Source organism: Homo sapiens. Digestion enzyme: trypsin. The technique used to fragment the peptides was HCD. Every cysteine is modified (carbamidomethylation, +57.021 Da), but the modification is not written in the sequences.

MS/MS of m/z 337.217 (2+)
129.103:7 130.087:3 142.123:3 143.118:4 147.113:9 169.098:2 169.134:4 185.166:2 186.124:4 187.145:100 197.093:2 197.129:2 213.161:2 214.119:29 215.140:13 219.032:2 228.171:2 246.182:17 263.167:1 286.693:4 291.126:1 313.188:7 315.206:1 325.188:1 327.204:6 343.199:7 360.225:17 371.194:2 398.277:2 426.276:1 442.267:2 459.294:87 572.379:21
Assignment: TLVNVK (98%)
Molecular formula: C30H56N8O9
Peak identities: 147.11 [y(1)] | 246.18 [y(2)] | 360.23 [y(3)] | 459.29 [y(4)] | 572.38 [y(5)] | 286.69 [y(5)^2] | 215.14 [b(2)] | 129.10 [y(1)-18] | 130.09 [y(1)-17] | 228.17 [y(2)-18] | 343.20 [y(3)-17] | 442.27 [y(4)-17] | 197.13 [b(2)-18] | 187.15 [a(2)] | 185.17 [LV-28 internal] | 186.12 [VN-28 internal] | 213.16 [LV internal] | 214.12 [VN internal] | 313.19 [VNV internal] | 327.20 [LVN internal]